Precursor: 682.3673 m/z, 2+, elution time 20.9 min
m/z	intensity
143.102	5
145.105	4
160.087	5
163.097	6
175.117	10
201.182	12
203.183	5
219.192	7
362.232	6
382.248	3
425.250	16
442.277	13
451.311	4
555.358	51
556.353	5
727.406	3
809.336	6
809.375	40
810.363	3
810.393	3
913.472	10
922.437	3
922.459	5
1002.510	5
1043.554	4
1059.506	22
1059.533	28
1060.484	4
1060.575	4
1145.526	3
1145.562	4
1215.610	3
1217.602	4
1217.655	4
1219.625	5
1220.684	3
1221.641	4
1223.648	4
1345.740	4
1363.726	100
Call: [+304.2054]-GGSMGDIPGIR (0.99)
Mods: an iTRAQ 8-plex tag on the N-terminus
Precursor mass error: -2.3 ppm
Bond coverage: 5 of 10
Source protein: Small ribosomal subunit protein uS12 (rps12, A0A097QU92)
Position in protein: 113-123
Peaks accounted for:
precursor 1363.73
y5 555.36
b6 809.38
y4-NH3 425.25
y4 442.28
y1 175.12
b1 362.23
b7 922.46
y10 1002.51
y7 727.41

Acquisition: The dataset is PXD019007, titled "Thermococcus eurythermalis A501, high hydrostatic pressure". Sample source (organism): Thermococcus eurythermalis. The sample: strain: A501; material: cells; medium: Thermococcales rich medium; genome: CP008887-CP008888. The proteins underwent trypsin digestion. The data come from TripleTOF 5600.